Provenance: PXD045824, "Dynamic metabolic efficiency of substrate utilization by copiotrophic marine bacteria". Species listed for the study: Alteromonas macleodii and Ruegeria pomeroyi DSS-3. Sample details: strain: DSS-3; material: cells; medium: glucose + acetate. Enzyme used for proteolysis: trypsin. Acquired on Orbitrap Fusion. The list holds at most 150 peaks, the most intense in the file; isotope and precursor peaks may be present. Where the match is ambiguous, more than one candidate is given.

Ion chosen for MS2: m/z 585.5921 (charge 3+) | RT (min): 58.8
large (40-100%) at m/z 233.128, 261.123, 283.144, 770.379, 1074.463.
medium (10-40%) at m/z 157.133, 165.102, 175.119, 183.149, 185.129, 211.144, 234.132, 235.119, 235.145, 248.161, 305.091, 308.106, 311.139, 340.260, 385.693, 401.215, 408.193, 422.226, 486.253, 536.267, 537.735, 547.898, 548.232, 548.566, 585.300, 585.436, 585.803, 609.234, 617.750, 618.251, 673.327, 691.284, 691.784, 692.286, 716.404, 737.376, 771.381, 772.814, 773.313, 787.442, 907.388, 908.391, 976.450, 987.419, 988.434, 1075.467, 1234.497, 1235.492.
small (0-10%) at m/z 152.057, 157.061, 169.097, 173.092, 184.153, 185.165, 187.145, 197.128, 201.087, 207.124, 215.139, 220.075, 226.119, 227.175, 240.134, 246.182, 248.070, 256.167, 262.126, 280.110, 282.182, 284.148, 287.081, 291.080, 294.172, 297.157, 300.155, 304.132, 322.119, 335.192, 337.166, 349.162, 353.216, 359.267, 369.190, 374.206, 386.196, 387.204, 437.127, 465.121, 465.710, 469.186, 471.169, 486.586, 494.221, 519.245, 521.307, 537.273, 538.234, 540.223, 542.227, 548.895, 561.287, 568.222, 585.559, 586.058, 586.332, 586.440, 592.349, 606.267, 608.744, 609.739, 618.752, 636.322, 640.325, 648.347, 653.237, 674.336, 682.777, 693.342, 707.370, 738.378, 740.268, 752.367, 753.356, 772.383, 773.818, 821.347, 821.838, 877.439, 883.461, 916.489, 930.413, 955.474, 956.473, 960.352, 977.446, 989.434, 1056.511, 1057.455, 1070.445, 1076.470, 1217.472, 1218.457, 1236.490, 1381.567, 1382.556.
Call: LPYFC[+57.0215]SGC[+57.0215]PHNSSTK - secure
Formula: C75H111N21O24S2
Precursor error: -0.4 ppm
Intensity explained: 66%
Cleavages seen: 13 of 14
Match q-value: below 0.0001
Protein: Pyruvate ferredoxin/flavodoxin oxidoreductase family protein (SPO1873, Q5LS95)
Organism: Ruegeria pomeroyi
Interpreted peaks: 183.15 (a2), 184.15 (a2 isotope), 207.12 (internal PH-CO), 211.14 (b2), 220.08 (internal C[+57.0215]S-CO), 233.13 (internal PY-CO), 234.13 (internal PY-CO isotope), 235.12 (internal PH), 248.07 (internal C[+57.0215]S), 248.16 (y2), 261.12 (internal PY), 262.13 (internal PY isotope), 280.11 (internal FC[+57.0215]-CO), 283.14 (internal YF-CO), 284.15 (internal YF-CO isotope), 287.08 (internal C[+57.0215]SG-H2O), 305.09 (internal C[+57.0215]SG), 308.11 (internal FC[+57.0215]), 311.14 (internal YF), 335.19 (y3), 337.17 (y6++), 349.16 (internal PHN), 374.21 (b3), 385.69 (y7++), 386.20 (y7++ isotope), 408.19 (internal PYF), 422.23 (y4), 465.12 (internal C[+57.0215]SGC[+57.0215]), 465.71 (y8++), 471.17 (internal YFC[+57.0215]), 494.22 (y9++), 519.25 (y5-NH3), 536.27 (y5), 537.27 (y5 isotope), 537.74 (y10++), 538.23 (y10++ isotope), 547.90 (y14+++), 548.23 (y14+++ isotope), 548.57 (y14+++ 2nd isotope), 548.90 (y14+++ 3rd isotope), 568.22 (internal PYFC[+57.0215]), 608.74 (y11-H2O++), 609.23 (y11-NH3++), 609.74 (y11-NH3++ isotope), 617.75 (y11++), 618.25 (y11++ isotope), 618.75 (y11++ 2nd isotope), 673.33 (y6), 674.34 (y6 isotope), 682.78 (y12-NH3++), 691.28 (y12++), 691.78 (y12++ isotope), 692.29 (y12++ 2nd isotope), 752.37 (y7-H2O), 753.36 (y7-NH3), 770.38 (y7), 771.38 (y7 isotope), 772.38 (y7 2nd isotope), 772.81 (y13++), 773.31 (y13++ isotope), 773.82 (y13++ 2nd isotope), 821.35 (y14++), 930.41 (y8), 1074.46 (y10), 1075.47 (y10 isotope), 1076.47 (y10 2nd isotope), 1217.47 (y11-NH3), 1234.50 (y11), 1235.49 (y11 isotope), 1236.49 (y11 2nd isotope), 1381.57 (y12)